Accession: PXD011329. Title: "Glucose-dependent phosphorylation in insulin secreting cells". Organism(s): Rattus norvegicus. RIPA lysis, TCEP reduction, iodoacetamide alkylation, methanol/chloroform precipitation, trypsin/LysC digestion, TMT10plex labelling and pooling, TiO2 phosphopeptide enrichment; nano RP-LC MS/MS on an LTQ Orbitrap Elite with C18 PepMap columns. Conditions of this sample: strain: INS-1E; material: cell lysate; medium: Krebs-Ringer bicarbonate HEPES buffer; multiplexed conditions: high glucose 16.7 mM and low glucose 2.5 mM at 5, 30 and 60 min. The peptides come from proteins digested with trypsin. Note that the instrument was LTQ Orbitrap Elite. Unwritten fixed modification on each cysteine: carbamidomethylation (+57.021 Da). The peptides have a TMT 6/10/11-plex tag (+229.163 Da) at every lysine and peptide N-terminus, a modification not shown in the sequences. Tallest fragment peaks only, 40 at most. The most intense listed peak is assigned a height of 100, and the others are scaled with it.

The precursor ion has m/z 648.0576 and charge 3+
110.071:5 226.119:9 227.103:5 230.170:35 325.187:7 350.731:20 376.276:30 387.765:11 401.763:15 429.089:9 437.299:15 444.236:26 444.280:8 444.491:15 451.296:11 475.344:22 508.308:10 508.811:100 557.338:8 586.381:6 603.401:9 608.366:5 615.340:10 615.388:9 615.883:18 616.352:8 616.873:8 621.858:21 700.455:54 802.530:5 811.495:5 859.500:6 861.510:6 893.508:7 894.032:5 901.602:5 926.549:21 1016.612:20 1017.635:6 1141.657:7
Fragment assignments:
226.12 → internal PQ
227.10 → internal PE
230.17 → cleaved tag
325.19 → internal PQV
350.73 → y(4)++
376.28 → y(1)
401.76 → b(4)++
451.30 → b(5)++
475.34 → y(2)
508.81 → b(6)++
557.34 → b(7)++
586.38 → y(3)-NH3
603.40 → y(3)
621.86 → b(8)++
700.46 → y(4)
926.55 → y(6)
1016.61 → b(6)
Match: KGSAVDPEPQVK, 0.99
Modified residues: only the fixed ones | Calculated mass: 1941.1504 Da | Mass error: +0.3 ppm | Share of listed intensity explained: 65% | Backbone bonds with an ion: 8 of 11 | Protein match: Heterochromatin protein 1-binding protein 3 (Hp1bp3, Q6P747) | Species: Rattus norvegicus | Order taken from the database: K1-A4